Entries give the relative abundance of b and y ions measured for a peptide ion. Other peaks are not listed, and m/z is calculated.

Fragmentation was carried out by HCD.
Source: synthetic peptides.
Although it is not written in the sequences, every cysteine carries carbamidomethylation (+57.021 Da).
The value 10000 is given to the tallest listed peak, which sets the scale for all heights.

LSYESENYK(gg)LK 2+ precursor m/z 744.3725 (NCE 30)
{147.113, 1300} (y1)
{201.123, 1899} (b2)
{260.197, 1500} (y2)
{364.187, 500} (b3)
{493.229, 700} (b4)
{498.261, 400} (y7^2+)
{502.335, 2300} (y3)
{562.783, 500} (y8^2+)
{644.314, 1700} (y9^2+)
{665.398, 2000} (y4)
{687.830, 1100} (y10^2+)
{779.441, 2900} (y5)
{823.347, 200} (b7)
{908.484, 2500} (y6)
{986.410, 100} (b8)
{995.516, 10000} (y7)
{1124.558, 5098} (y8)
{1228.548, 300} (b9)
{1287.622, 2200} (y9)
{1341.632, 100} (b10)
{1374.654, 1100} (y10)

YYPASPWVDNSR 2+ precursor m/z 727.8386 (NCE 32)
{175.119, 700} (y1)
{262.151, 200} (y2)
{327.134, 1400} (b2)
{376.194, 2300} (y3)
{388.688, 300} (y6^2+)
{424.187, 200} (b3)
{437.214, 3799} (y7^2+)
{480.730, 2100} (y8^2+)
{491.221, 1801} (y4)
{564.775, 3601} (y10^2+)
{582.256, 100} (b5)
{590.289, 2300} (y5)
{646.307, 400} (y11^2+)
{776.369, 1899} (y6)
{873.421, 10000} (y7)
{960.453, 4700} (y8)
{1031.490, 2400} (y9)
{1128.543, 7202} (y10)

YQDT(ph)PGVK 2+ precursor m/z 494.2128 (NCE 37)
{147.113, 2700} (y1)
{246.181, 800} (y2)
{292.129, 1100} (b2)
{303.203, 800} (y3)
{400.255, 10000} (y4)
{407.156, 300} (b3)
{696.296, 900} (y6)

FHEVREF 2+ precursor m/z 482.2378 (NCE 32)
{166.086, 300} (y1)
{285.135, 4399} (b2)
{399.698, 300} (b6^2+)
{408.704, 10000} (y6^2+)
{414.177, 700} (b3)
{451.230, 500} (y3)
{550.298, 3301} (y4)
{669.347, 100} (b5)
{679.341, 9199} (y5)
{816.400, 1000} (y6)

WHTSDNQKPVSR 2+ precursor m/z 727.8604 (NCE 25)
{175.119, 600} (y1)
{262.151, 500} (y2)
{324.146, 9502} (b2)
{425.193, 1899} (b3)
{458.272, 4299} (y4)
{566.291, 1700} (y10^2+)
{586.367, 700} (y5)
{627.252, 1500} (b5)
{634.821, 5098} (y11^2+)
{714.426, 400} (y6)
{741.295, 300} (b6)
{828.469, 1801} (y7)
{869.354, 500} (b7)
{943.496, 700} (y8)
{997.449, 2600} (b8)
{1030.528, 3101} (y9)
{1131.575, 10000} (y10)
{1193.570, 200} (b10)

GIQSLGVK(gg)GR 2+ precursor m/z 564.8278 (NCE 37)
{171.113, 2700} (b2)
{175.119, 2300} (y1)
{232.140, 1300} (y2)
{299.171, 1200} (b3)
{386.203, 600} (b4)
{474.278, 2000} (y3)
{573.347, 800} (y4)
{630.368, 10000} (y5)
{743.452, 4099} (y6)
{830.484, 7998} (y7)
{958.543, 1899} (y8)

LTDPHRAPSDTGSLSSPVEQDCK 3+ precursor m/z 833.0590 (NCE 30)
{147.113, 700} (y1)
{215.139, 900} (b2)
{307.143, 2700} (y2)
{422.170, 1700} (y3)
{438.200, 3000} (y7^2+)
{481.716, 700} (y8^2+)
{545.767, 2600} (b10^2+)
{550.229, 1000} (y4)
{564.278, 700} (b5)
{596.291, 1899} (b11^2+)
{624.802, 1500} (b12^2+)
{668.318, 5601} (b13^2+)
{679.272, 1899} (y5)
{720.379, 600} (b6)
{724.860, 3000} (b14^2+)
{768.376, 3201} (b15^2+)
{778.340, 1300} (y6)
{791.416, 800} (b7)
{811.892, 1801} (b16^2+)
{875.393, 10000} (y7)
{962.425, 4500} (y8)
{1049.457, 7900} (y9)
{1084.505, 3101} (y20^2+)
{1142.019, 1000} (y21^2+)
{1162.541, 1700} (y10)
{1249.573, 1400} (y11)
{1306.594, 1100} (y12)
{1448.713, 700} (b14)